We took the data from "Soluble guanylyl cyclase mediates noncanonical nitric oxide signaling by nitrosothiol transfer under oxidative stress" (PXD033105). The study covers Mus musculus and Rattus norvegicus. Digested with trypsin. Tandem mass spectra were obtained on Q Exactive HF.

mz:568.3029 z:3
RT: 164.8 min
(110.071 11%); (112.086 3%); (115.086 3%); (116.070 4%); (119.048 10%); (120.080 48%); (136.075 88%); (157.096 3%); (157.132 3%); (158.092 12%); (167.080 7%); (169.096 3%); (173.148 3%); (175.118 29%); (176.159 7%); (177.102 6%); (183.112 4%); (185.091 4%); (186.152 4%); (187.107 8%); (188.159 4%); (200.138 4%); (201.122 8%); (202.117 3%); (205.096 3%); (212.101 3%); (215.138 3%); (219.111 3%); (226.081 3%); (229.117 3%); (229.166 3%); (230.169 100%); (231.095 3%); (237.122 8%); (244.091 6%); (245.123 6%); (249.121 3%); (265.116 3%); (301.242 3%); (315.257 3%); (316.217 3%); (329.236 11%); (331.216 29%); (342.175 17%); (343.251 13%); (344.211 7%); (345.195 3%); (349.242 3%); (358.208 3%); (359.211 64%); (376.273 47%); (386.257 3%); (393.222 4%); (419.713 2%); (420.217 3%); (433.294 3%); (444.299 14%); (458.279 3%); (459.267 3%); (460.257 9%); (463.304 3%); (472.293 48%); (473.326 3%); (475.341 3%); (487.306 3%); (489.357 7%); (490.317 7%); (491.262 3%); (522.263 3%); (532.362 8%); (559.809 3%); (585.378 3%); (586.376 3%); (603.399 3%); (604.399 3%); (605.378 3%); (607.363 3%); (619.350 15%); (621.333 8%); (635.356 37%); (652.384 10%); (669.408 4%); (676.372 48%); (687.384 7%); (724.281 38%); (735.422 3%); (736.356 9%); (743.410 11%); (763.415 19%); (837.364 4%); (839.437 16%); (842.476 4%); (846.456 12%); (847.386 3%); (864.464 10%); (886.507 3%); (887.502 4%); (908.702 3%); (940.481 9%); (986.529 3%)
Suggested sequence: (+229.16)-EIYQTYGFLPSR
How sure: 99%
Modified residues: a TMT 6/10/11-plex tag on the N-terminus; Formula: C77[13C]4H120N17[15N]O22; Theoretical neutral mass: 1701.8929 Da; Precursor error: -3.5 ppm; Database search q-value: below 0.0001; Precursor neutral mass: 1701.887 Da
Peak annotations: 175.118 [y(1)]; 619.350 [y(5)]; 676.372 [y(6)]; 839.437 [y(7)]; 420.217 [y(7) 2+]; 940.481 [y(8)]; 359.211 [b(1)]; 472.293 [b(2)]; 635.356 [b(3)]; 763.415 [b(4)]; 864.464 [b(5)]; 158.092 [y(1)-NH3]; 245.123 [y(2)-NH3]; 342.175 [y(3)-NH3]; 846.456 [b(5)-H2O]; 331.216 [a(1)]; 444.299 [a(2)]; 607.363 [a(3)]; 735.422 [a(4)]; 157.096 [int(PS-CO)]; 167.080 [int(PS-H2O)]; 177.102 [int(GF-CO)]; 185.091 [int(PS)]; 205.096 [int(GF)]; 237.122 [int(TY-CO)]; 265.116 [int(TY)]; 358.208 [int(FLP)]; 112.086 [imm R-NH3]; 120.080 [imm F]; 136.075 [imm Y]; 230.169 [cleaved tag]
Probable co-eluting peptide: (+229.16)-TEC(+45.99)DIQDVEFAR (3+), giving 393.222 [y(3)]; 460.257 [b(2)]; 522.263 [y(4)]; 621.333 [y(5)]; 724.281 [b(4)]; 736.356 [y(6)]; 837.364 [b(5)]